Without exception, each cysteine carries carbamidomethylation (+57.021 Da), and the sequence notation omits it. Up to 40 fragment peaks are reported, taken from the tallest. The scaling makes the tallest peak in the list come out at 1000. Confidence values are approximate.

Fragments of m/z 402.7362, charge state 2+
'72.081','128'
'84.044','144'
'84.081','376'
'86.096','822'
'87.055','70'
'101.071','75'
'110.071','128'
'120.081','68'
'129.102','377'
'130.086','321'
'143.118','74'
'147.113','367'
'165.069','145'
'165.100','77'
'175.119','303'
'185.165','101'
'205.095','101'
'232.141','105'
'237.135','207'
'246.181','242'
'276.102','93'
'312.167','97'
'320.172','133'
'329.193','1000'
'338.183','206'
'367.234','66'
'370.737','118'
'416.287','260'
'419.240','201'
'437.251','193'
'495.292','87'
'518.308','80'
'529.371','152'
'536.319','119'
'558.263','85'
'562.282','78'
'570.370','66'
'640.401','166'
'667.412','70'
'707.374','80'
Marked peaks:
  147.113 y1 +K
  246.181 y2 +V
  416.287 y4 +GI
  529.371 y5 +I
  276.102 b2 +M[Oxidation]Q
  129.102 y1-H2O
  130.086 y1-NH3
  640.401 y6-NH3
  495.292 b5-CH4SO
  370.737 precursor-CH4SO^2
  72.081 V immonium
  84.044 Q-NH3 immonium
  84.081 K-NH3 immonium
  86.096 L/I immonium
  101.071 Q immonium
Proposed peptides:
1. M[Oxidation]QIGIVK 0.99
Modified residues: oxidation on M1
Chemical formula: C35H65N9O10S
Monoisotopic mass: 803.4575 Da
Precursor mass error: +0.4 ppm
Share of listed intensity explained: 49%
Bonds covered: 4 of 6
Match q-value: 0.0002
From protein: Embryo defective 1273 (KIW84_060512, A0A9D5A5A8)
Residues: 72-78
Organism: Pisum sativum
Observed mass: 803.458 Da
Order not shown by the fragments: M1-Q2, G4-I5

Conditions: The origin of the sample is Lathyrus oleraceus. Conditions of this sample: material: chloroplast membrane fraction; extract: sucrose gradient membrane fraction, in-gel tryptic digest. Peptides were generated by digestion with trypsin. The data come from Orbitrap Eclipse.